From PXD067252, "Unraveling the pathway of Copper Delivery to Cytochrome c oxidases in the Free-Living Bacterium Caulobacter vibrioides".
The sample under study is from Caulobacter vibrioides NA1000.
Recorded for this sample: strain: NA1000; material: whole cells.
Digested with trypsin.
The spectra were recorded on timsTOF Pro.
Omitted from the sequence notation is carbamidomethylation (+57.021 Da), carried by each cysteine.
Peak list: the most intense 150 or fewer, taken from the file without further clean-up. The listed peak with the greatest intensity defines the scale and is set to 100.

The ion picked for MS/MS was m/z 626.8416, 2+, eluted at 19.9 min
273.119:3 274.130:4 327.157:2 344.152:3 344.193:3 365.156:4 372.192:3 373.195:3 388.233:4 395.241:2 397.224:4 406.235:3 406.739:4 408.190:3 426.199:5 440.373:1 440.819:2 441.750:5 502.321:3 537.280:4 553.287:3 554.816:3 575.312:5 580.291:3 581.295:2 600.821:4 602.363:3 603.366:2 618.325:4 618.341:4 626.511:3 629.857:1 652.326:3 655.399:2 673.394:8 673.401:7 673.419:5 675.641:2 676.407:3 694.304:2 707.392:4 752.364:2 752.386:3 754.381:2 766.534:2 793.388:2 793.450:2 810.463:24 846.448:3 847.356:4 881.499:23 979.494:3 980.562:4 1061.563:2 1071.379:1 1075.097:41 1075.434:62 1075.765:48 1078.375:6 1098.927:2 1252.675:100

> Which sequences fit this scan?
SGQVAHATLNVR (near certain, 99%)

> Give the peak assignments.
{"273.119": "b3", "344.193": "a4", "372.192": "b4", "388.233": "y3", "397.224": "y7-NH3^2+", "426.199": "b5-NH3", "554.816": "y10^2+", "580.291": "b6", "602.363": "y5", "603.366": "y5 13C", "618.325": "prec-NH3^2+", "655.399": "y6-H2O", "673.401": "y6", "752.364": "b8", "810.463": "y7", "881.499": "y8", "979.494": "b10", "980.562": "y9", "1252.675": "prec"}

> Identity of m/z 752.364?
Identity of m/z 752.364: b8 - the first 8 residues (SGQVAHAT), charge 1+.

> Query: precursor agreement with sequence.
m/z (calc) = 626.8415; error = +0.2 ppm.